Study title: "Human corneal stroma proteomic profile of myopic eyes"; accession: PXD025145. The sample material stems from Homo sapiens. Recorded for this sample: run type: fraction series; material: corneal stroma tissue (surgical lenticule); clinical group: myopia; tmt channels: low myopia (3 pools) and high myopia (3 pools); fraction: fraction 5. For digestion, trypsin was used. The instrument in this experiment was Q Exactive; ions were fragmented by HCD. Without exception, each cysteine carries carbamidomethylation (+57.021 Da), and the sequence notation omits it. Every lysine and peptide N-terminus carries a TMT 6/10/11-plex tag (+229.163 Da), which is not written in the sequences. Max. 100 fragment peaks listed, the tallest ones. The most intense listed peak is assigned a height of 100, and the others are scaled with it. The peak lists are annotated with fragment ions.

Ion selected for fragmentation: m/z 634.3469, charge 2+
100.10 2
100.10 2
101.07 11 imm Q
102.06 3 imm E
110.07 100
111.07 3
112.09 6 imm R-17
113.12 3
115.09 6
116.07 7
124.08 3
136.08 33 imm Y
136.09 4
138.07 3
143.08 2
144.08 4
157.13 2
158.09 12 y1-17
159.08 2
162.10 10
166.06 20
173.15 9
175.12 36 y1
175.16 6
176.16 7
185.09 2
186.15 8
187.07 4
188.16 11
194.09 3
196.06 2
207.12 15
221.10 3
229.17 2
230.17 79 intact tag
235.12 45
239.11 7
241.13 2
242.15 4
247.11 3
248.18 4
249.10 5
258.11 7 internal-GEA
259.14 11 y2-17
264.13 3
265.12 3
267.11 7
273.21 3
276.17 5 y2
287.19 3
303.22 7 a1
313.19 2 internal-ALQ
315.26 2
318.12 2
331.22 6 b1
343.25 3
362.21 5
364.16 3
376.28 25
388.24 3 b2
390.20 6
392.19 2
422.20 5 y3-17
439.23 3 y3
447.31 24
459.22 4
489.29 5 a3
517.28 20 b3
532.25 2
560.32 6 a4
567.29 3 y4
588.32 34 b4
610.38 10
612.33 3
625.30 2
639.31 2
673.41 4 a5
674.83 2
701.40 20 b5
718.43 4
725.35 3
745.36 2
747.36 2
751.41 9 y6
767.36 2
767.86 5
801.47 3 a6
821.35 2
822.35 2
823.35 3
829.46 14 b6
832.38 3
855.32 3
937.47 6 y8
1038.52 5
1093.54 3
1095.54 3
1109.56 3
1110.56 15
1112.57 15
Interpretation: TGEALQYTR [high]
Modifications: only the fixed ones; Molecular formula: C52[13C]4H91N14[15N]O18; Calculated mass: 1266.6771 Da; Precursor mass error: +1.7 ppm; Share of listed intensity explained: 41%; Bond coverage: 8 of 8; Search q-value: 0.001; Source protein: Collagen alpha-1(VI) chain (COL6A1, P12109); Protein positions: 703-711; Species: Homo sapiens; Order not fixed by the main ion series: none